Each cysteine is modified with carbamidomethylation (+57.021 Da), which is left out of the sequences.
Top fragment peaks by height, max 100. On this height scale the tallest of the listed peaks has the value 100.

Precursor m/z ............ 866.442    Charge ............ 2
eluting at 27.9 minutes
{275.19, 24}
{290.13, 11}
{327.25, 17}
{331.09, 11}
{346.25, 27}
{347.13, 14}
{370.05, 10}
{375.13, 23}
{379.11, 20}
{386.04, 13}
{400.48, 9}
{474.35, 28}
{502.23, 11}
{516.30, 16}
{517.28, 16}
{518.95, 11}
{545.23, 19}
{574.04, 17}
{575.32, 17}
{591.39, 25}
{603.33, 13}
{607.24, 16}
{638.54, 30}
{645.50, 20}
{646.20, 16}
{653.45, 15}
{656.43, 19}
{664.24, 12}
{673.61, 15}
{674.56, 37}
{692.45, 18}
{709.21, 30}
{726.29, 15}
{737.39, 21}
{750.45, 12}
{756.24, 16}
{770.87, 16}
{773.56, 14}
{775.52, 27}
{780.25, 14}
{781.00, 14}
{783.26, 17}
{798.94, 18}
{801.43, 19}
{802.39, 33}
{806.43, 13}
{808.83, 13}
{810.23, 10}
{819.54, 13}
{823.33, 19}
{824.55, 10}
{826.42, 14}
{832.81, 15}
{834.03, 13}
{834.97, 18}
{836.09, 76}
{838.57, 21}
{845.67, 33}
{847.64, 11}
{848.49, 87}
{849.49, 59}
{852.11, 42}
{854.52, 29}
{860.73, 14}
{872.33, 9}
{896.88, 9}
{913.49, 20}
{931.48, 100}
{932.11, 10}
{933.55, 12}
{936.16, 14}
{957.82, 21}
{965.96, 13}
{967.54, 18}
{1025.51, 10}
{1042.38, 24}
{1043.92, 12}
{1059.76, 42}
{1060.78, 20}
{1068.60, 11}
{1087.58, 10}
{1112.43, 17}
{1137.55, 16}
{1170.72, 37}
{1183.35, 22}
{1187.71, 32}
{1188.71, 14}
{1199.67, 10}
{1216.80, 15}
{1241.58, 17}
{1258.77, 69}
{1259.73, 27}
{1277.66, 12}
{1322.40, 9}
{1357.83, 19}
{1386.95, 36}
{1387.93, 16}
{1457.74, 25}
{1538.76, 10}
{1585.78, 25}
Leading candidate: VGM[Oxidation]AVAQQASQEGLAQK
P(correct): 0.99
Mods: oxidation on M3
Calculated mass: 1730.8621 Da
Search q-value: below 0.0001
Species: Cutibacterium granulosum
Residues the ladder does not order: V1-A4, G13-L14
Matched peaks:
y(2) +QK: 275.19
y(3) +A: 346.25
y(5) +GL: 516.30
y(6) +E: 645.50
y(7) +Q: 773.56
y(9) +AS: 931.48
y(10) +Q: 1059.76
y(11) +Q: 1187.71
y(12) +A: 1258.77
y(13) +V: 1357.83
b(4): 375.13
b(5) +V: 474.35
b(6) +A: 545.23
b(8) +QQ: 801.43
b(9) +A: 872.33
b(11) +SQ: 1087.58
b(12) +E: 1216.80
b(14) +GL: 1386.95
b(15) +A: 1457.74
b(16) +Q: 1585.78
y(9)-18: 913.49
b(7)-17: 656.43
b(9)-18: 854.52
b(12)-17: 1199.67
y(10) 13C: 1060.78
y(11) 13C: 1188.71
y(12) 13C: 1259.73
b(14) 13C: 1387.93

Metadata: Derived from Cutibacterium granulosum DSM 20700. Proteins were digested with trypsin. The fragmentation method was CID, and the measurements were made on Orbitrap Fusion Lumos. Fragments were measured at unit resolution, so match them within 0.5 m/z.